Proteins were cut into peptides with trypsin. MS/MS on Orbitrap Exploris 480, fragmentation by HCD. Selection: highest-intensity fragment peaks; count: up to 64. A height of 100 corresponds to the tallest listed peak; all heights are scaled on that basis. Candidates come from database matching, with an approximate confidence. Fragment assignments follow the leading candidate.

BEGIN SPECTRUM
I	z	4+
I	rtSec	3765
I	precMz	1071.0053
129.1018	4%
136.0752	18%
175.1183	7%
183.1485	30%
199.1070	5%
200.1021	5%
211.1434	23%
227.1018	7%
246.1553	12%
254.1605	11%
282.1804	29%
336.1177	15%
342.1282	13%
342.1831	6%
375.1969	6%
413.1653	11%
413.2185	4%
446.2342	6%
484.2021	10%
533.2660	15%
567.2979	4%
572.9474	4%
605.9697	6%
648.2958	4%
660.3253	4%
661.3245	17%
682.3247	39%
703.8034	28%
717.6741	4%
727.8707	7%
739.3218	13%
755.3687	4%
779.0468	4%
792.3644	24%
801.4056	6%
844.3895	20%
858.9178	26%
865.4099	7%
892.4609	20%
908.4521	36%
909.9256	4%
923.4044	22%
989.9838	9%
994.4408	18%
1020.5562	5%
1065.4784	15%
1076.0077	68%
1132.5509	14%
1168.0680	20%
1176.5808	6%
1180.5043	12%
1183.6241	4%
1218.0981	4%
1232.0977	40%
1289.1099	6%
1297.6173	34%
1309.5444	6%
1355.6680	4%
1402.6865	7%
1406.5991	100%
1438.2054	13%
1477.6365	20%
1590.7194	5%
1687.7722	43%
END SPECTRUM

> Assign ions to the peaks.
175.12: y1, 246.16: y2, 375.20: y3, 446.23: y4, 533.27: y5, 661.32: y6, 792.36: y7, 923.40: y8, 994.44: y9, 1065.48: y10, 1180.50: y11, 1309.54: y12, 1406.60: y13, 703.80: y13^2, 1477.64: y14, 739.32: y14^2, 1590.72: y15, 1687.77: y16, 844.39: y16^2, 254.16: b2, 567.30: b5, 682.32: b6, 892.46: b8, 1020.56: b9, 1183.62: b10, 1355.67: b12, 727.87: b13^2, 801.41: b14^2, 858.92: b15^2, 572.95: b15^3, 908.45: b16^2, 605.97: b16^3, 989.98: b17^2, 660.33: b17^3, 1076.01: b19^2, 717.67: b19^3, 1132.55: b20^2, 755.37: b20^3, 1168.07: b21^2, 779.05: b21^3, 1232.10: b22^2, 1297.62: b23^2, 865.41: b23^3, 1402.69: b25^2, 1438.21: b26^2, 1289.11: b23-NH3^2, 183.15: internal PI-CO, 199.11: internal PE-CO, 200.10: internal AQ, 211.14: internal PI, 227.10: internal PE, 282.18: internal PIA, 336.12: internal YGD, 342.13: internal PED, 342.18: internal MPI, 413.17: internal APED, 413.22: internal MPIA, 484.20: internal PEDAA, 136.08: imm. Y

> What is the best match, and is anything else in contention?
RPQGQDPIKYGDVFDVYGDLAQMPIAPEDAAMMQSAEAR
Estimated confidence: 0.99

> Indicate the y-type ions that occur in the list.
y1, y2, y3, y4, y5, y6, y7, y8, y9, y10, y11, y12, y13, y14, y15 and y16.